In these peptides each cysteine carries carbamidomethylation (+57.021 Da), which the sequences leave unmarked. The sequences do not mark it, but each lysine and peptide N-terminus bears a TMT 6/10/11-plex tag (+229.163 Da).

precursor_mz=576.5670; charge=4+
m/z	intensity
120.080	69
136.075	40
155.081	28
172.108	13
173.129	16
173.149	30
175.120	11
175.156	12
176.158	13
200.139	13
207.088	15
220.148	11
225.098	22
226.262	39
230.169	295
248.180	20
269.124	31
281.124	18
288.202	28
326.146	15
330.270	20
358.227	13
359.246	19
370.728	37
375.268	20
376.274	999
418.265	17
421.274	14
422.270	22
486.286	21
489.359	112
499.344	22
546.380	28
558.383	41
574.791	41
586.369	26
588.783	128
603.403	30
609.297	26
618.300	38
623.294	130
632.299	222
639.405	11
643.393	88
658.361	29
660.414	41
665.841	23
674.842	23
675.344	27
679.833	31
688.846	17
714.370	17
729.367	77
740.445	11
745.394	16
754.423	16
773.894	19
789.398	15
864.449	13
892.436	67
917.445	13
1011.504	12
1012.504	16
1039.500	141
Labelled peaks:
ion	m/z
y1	376.274
y2	489.359
y3	603.403
y4	660.414
b1	358.227
b2	486.286
b4	729.367
b5	892.436
b6	1039.500
b7 2+	588.783
b8 2+	632.299
b9 2+	688.846
b11 2+	773.894
y1-NH3	359.246
y3-NH3	586.369
y4-NH3	643.393
y5-NH3	740.445
y5-NH3 2+	370.728
b8-H2O 2+	623.294
b9-H2O 2+	679.833
a6	1011.504
GP internal	155.081
HS-H2O internal	207.088
HS internal	225.098
PGN internal	269.124
GPGN internal	326.146
imm F	120.080
imm Y	136.075
cleaved tag	230.169
Possible sequences: {"QQQDYFHSILGPGNIK": "secure"}
Modifications: only the fixed ones | Chemical formula: C99[13C]8H165N25[15N]2O29 | Precursor mass error: -3.8 ppm | Matched intensity: 79% | Bond coverage: 13 of 15 | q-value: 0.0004 | From protein: Ubiquitin carboxyl-terminal hydrolase 8 (USP8, P40818)

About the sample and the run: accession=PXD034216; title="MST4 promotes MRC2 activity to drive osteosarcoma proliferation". Derived from Homo sapiens. Experimental condition: strain: SaOS-2; material: osteosarcoma cells; tmt mix: MST4 overexpression and empty vector control, three replicates each. Proteolysis: trypsin. How were the spectra acquired? On Orbitrap Fusion, using HCD.